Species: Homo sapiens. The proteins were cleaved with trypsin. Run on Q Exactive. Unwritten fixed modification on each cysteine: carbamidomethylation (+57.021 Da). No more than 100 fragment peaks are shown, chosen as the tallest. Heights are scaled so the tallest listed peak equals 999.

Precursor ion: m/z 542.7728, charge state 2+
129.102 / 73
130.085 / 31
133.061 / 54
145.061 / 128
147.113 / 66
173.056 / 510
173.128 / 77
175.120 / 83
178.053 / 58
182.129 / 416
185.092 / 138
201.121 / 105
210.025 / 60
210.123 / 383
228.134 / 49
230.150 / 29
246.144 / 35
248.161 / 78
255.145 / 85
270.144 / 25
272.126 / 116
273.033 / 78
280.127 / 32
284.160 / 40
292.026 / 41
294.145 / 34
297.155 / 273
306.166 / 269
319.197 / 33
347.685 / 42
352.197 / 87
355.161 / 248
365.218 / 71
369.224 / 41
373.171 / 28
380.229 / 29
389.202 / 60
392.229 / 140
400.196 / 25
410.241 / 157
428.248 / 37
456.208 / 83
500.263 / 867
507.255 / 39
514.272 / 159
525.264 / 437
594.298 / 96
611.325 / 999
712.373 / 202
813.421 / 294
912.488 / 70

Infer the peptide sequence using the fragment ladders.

Precursor record: m/z 542.7728 | charge 2+ | neutral mass 1083.531 Da.

y-ion ladder, read starting at the C-terminus, from H2O plus a proton (19.018):
y1 175.120: +156.102 = R
y 514.272: +339.152 = unidentified residues
y 611.325: +97.053 = P
y 712.373: +101.048 = T
y 813.421: +101.048 = T
y 912.488: +99.067 = V
Gap from the last y ion to MH+: 172.05 = perhaps D + G (order unknown)

Here is the b series, read from the N-terminus and starting from a proton (1.007):
b 173.056: +172.049 = perhaps D + G (order unknown)
b 272.126: +99.070 = V
b 373.171: +101.045 = T

Putting the steps together: [172.049 Da]VTTP[339.152 Da]R. This is not a full sequence.

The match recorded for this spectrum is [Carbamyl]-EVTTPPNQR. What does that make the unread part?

Gap 172.049 -> [Carbamyl]-E (172.048)
Gap 339.152 -> PNQ (339.154)
Whole peptide: calculated 1083.531 Da, measured 1083.531.

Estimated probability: 90%
Matched peaks: 145.061 a_1, 173.056 b_1, 173.128 int(VT-CO), 175.120 y_1, 201.121 int(VT), 272.126 b_2, 306.166 y_5++, 347.685 y_6-H2O++, 355.161 b_3-H2O, 373.171 b_3, 400.196 y_3-NH3, 456.208 b_4-H2O, 514.272 y_4, 594.298 y_5-NH3, 611.325 y_5, 712.373 y_6, 813.421 y_7, 912.488 y_8